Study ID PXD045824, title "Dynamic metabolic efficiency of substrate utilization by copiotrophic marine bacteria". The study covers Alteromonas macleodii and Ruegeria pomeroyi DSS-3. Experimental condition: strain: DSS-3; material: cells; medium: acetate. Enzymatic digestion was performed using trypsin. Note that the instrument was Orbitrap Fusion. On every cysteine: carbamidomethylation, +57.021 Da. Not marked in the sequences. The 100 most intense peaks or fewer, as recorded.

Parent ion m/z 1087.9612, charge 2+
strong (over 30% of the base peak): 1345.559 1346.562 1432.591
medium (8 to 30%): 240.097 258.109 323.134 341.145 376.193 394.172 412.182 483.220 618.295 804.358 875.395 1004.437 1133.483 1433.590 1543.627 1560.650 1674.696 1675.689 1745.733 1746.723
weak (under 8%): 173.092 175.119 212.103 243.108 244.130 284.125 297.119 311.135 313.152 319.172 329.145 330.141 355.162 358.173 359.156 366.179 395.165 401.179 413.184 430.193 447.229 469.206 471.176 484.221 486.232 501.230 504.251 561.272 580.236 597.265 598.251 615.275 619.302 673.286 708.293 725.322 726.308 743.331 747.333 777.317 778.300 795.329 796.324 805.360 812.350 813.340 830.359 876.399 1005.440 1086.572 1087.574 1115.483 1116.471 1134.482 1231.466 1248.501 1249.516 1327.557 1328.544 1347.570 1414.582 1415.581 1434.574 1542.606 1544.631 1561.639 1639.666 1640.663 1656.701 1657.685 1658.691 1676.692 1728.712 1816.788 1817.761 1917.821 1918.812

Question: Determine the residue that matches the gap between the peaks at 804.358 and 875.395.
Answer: Delta = 71.037; match: alanine (A) (residue mass 71.037).

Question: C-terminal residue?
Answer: Arginine (R).

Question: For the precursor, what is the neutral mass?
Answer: First m/z − 1.00728, then × 2: 2173.908 Da.

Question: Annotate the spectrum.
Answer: 173.092: TA internal, 175.119: y1, 240.097: b2-H2O, 243.108: NQ internal, 244.130: TAA internal, 258.109: b2, 313.152: QSP internal, 319.172: y3, 330.141: NQS internal, 341.145: b3-H2O, 358.173: TAAN internal, 359.156: b3, 376.193: y4, 401.179: ANQS internal, 412.182: b4-H2O, 413.184: b4-H2O M+1, 430.193: b4, 447.229: y5, 483.220: b5-H2O, 484.221: b5-H2O M+1, 501.230: b5, 504.251: y6, 561.272: y7, 597.265: b6-H2O, 598.251: b6-NH3, 615.275: b6, 618.295: y8, 619.302: y8 M+1, 673.286: y15++, 708.293: y16-NH3++, 725.322: b7-H2O, 726.308: b7-NH3, 743.331: b7, 747.333: y9, 804.358: y10, 805.360: y10 M+1, 812.350: b8-H2O, 813.340: b8-NH3, 830.359: b8, 875.395: y11, 876.399: y11 M+1, 1004.437: y12, 1005.440: y12 M+1, 1133.483: y13, 1134.482: y13 M+1, 1248.501: y14, 1327.557: y15-H2O, 1345.559: y15, 1346.562: y15 M+1, 1347.570: y15 M+2, 1414.582: y16-H2O, 1415.581: y16-H2O M+1, 1432.591: y16, 1433.590: y16 M+1, 1543.627: y17-NH3, 1544.631: y17-NH3 M+1, 1560.650: y17, 1674.696: y18, 1675.689: y18 M+1, 1676.692: y18 M+2, 1745.733: y19, 1746.723: y19 M+1, 1917.821: y21, 1918.812: y21 M+1

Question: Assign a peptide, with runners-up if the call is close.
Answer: EQTAANQSPDEEAGEGGGAGGSR - confident, 99%

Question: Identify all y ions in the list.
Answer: y1, y3, y4, y5, y6, y7, y8, y9, y10, y11, y12, y13, y14, y15, y16, y17, y18, y19 and y21.